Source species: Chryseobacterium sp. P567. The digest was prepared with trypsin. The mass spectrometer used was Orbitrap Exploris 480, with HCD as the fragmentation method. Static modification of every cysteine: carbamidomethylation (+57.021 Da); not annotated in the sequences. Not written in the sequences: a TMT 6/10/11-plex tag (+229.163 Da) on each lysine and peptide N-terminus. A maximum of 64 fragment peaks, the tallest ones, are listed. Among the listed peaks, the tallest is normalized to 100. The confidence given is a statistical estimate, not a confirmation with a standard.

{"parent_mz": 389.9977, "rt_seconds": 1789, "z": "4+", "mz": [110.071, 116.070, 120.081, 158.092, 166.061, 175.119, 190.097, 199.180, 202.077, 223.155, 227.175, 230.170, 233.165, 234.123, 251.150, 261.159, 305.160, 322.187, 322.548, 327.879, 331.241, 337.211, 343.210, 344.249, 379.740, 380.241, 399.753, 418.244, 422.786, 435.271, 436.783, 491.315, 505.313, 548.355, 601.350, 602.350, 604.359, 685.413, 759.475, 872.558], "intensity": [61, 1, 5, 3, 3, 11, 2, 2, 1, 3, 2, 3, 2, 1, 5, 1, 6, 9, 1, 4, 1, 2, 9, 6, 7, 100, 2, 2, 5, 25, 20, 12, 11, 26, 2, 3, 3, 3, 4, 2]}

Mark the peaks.
y1: 175.119
y2: 322.187
y3: 435.271
y4: 548.355
y5: 685.413
y5++: 343.210
y6++: 399.753
b3: 759.475
b3++: 380.241
b4: 872.558
b4++: 436.783
b5++: 505.313
b5+++: 337.211
y1-NH3: 158.092
y2-NH3: 305.160
y3-NH3: 418.244
int LL-CO: 199.180
int IH-CO: 223.155
int LL: 227.175
int LF-CO: 233.165
int IH: 251.150
int LF: 261.159
Imm-H: 110.071
Imm-F: 120.081
tag ion: 230.170

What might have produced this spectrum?
KGDIHLLFR
Probability: 99%

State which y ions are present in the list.
y1, y2, y3, y4, y5 and y6.